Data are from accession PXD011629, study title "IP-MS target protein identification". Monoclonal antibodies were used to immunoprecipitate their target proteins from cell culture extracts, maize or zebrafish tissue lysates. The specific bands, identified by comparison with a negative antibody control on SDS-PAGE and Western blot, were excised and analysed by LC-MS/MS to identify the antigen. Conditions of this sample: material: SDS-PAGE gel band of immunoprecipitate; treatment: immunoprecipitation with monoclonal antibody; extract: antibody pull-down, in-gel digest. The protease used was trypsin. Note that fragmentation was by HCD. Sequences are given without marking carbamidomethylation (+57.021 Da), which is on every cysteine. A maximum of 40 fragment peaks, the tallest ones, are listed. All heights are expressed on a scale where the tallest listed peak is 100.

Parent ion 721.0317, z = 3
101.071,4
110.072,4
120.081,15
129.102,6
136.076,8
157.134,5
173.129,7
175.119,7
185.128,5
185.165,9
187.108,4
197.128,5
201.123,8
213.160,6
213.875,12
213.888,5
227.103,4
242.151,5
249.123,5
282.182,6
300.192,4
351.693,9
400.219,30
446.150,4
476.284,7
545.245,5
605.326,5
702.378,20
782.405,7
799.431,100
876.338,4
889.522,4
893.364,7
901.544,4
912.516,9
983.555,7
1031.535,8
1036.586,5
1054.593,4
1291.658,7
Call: SDNEFTQALTAAIPPESLTR
How sure: high, 99%
Calculated mass: 2160.0699 Da | Precursor error: +1.6 ppm | Intensity explained: 75% | Bond coverage: 10 of 19 | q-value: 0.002 | Protein: MICOS complex subunit MIC60 (IMMT, Q16891) | Position in protein: 604-623 | Taxon: Homo sapiens | Measured neutral mass: 2160.073 Da | Peptide ends: one end was not made by the enzyme | Stretches of unproven order: S1-E4, F5-A8, L9-T10, S17-T19
Assignments: 101.071 Imm-Q, 120.081 Imm-F, 157.134 int AL-CO, 173.129 int SL-CO, 175.119 y1, 185.128 int AL, 201.123 int SL, 227.103 int PE, 249.123 int FT, 282.182 int AIP, 351.693 y6(2+), 400.219 y7(2+), 446.150 b4, 476.284 y4, 605.326 y5, 702.378 y6, 782.405 y7-NH3, 799.431 y7, 876.338 b8-NH3, 893.364 b8, 912.516 y8, 983.555 y9, 1036.586 y10-H2O, 1054.593 y10